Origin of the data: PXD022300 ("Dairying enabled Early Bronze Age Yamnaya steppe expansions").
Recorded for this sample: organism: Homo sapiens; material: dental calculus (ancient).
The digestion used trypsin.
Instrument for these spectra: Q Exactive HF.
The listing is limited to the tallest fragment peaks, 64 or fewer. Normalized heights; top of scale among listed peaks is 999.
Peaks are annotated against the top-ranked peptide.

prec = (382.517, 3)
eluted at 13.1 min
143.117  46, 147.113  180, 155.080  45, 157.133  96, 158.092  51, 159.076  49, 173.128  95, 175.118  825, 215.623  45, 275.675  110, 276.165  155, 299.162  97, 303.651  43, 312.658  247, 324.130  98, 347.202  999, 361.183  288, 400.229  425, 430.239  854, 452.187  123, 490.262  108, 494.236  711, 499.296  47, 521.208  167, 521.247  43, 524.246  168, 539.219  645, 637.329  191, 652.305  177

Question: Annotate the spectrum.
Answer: 175.118 is y(1) +R | 276.165 is y(2) +T | 347.202 is y(3) +A | 494.236 is y(4) +M[Oxidation] | 324.130 is b(3) +DAH | 452.187 is b(4) +Q | 539.219 is b(5) +S | 652.305 is b(6) +L | 158.092 is y(1)-NH3 | 430.239 is y(4)-CH4SO | 521.208 is b(5)-H2O | 159.076 is a(2) | 361.183 is prec-CH4SO³⁺

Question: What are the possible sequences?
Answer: DAHQSLM[Oxidation]ATR (prob. 99%)

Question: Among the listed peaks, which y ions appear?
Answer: y1, y2, y3 and y4.

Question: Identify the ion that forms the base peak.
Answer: m/z 347.202 is assigned as y(3), that is, the last 3 residues (ATR), charge 1+.

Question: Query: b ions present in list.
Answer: b3, b4, b5 and b6.

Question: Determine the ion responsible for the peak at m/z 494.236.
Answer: m/z 494.236 is y(4): the last 4 residues (MATR), charge 1+.